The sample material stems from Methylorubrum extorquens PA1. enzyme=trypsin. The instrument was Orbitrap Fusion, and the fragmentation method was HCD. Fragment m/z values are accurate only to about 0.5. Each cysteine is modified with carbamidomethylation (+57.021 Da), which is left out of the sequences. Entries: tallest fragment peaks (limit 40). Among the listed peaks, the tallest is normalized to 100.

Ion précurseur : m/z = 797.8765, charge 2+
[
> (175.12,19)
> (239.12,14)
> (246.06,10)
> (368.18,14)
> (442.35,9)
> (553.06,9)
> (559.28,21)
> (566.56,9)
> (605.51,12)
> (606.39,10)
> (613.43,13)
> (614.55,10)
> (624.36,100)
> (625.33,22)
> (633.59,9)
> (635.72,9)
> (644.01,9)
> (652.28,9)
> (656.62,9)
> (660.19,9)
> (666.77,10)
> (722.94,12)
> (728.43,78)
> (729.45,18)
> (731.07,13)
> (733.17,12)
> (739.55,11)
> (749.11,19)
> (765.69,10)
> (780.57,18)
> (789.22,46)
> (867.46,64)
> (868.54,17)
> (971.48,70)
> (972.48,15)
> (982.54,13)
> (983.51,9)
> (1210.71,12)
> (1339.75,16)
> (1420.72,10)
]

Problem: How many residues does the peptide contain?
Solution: Peptide length = 14 residues.

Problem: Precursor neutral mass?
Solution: That works out to 1593.738 Da: (m/z − 1.00728) × 2.

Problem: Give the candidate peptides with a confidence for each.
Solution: VREVEDQDGSYAAR
How sure: 99%
Alternatives: -

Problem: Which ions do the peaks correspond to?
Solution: 175.12: y1, 624.36: y6, 867.46: y8, 982.54: y9, 1210.71: y11, 1339.75: y12, 613.43: b5, 728.43: b6, 971.48: b8, 1420.72: b13, 239.12: b2-NH3, 368.18: b3-NH3, 739.55: y7 or y13-H2O(2+), 789.22: prec-H2O(2+), 625.33: y6+i, 729.45: b6+i, 868.54: y8+i, 972.48: b8+i, 983.51: y9+i

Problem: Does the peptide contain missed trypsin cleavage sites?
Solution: 1, on the C-terminal side of R2.

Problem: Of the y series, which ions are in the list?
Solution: y1, y6, y8, y9, y11 and y12.

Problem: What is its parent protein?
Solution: RNA polymerase sigma factor (ecfG, A0A1S1P3C6), residues 141 to 154.